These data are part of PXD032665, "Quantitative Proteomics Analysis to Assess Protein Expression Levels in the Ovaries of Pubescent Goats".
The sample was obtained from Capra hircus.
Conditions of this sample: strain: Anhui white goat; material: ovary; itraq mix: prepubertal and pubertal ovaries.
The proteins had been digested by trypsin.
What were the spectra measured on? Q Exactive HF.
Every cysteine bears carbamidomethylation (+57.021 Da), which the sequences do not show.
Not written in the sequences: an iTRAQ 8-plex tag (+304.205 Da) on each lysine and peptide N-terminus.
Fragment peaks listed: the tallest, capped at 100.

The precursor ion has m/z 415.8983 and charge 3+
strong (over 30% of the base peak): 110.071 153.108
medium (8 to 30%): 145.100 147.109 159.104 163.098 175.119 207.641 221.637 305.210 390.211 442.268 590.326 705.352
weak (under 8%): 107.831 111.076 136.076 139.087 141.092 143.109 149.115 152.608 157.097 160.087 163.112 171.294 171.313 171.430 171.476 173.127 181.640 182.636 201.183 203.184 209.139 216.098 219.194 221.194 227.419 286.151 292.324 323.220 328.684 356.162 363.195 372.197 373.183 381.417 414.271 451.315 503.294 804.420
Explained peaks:
175.119  y1 +R
390.211  y3 +SQ
503.294  y4 +L
590.326  y5 +S
705.352  y6 +D
804.420  y7 +V
442.268  b1 +H
221.637  b1²⁺
328.684  b3²⁺ +VD
372.197  b4²⁺ +S
286.151  y2-NH3
373.183  y3-NH3
363.195  b4-H2O²⁺
414.271  a1
216.098  int SQ
110.071  immonium H
305.210  intact tag
111.076  immonium H 13C
Best hit: HVDSLSQR [very strong, 99%]
Error: -4.0 ppm | Matched intensity: 55% | Cleavages seen: 6 of 7